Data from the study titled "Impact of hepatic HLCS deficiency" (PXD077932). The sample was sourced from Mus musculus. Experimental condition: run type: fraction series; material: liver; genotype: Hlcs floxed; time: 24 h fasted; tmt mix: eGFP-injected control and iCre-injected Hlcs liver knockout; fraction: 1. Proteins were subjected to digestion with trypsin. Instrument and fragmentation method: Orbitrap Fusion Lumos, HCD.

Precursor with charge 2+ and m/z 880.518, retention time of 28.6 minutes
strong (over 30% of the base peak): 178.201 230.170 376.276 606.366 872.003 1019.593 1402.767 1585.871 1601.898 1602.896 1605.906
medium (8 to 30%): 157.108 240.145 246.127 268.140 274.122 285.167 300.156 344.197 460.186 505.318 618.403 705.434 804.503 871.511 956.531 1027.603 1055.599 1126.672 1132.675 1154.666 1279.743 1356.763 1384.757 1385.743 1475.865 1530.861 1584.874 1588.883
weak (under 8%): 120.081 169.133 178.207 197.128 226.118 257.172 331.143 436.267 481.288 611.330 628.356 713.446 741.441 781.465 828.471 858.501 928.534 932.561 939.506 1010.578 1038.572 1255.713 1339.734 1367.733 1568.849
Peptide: RQPVFISQVVTEK[TMT6plex] (99%)
Modifications: a TMT 6/10/11-plex tag on K13
Theoretical neutral mass: 1759.0195 Da
Intensity explained: 54%
Bond coverage: 10 of 12
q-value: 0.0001
Source protein: Protein transport protein Sec31A (Sec31a, Q3UPL0)
Protein's organism: Mus musculus
Neutral mass: 1759.021 Da
Order not fixed by the main ion series: R1-Q2, P3-V4
Peak identities:
- imm(F), 120.081
- internal PV-CO, 169.133
- internal PV, 197.128
- internal QP, 226.118
- intact tag, 230.170
- a2, 257.172
- b2-NH3, 268.140
- b2, 285.167
- internal PVF, 344.197
- y1, 376.276
- b4, 481.288
- y2, 505.318
- y3, 606.366
- b5-NH3, 611.330
- b5, 628.356
- y4, 705.434
- a6, 713.446
- b6, 741.441
- y5, 804.503
- b7, 828.471
- precursor-H2O^2+, 871.511
- precursor-NH3^2+, 872.003
- a8, 928.534
- y6, 932.561
- b8-NH3, 939.506
- b8, 956.531
- y7, 1019.593
- a9, 1027.603
- b9-NH3, 1038.572
- b9, 1055.599
- a10, 1126.672
- y8, 1132.675
- b10, 1154.666
- b11, 1255.713
- y9, 1279.743
- a12, 1356.763
- b12-NH3, 1367.733
- b12, 1384.757
- y11, 1475.865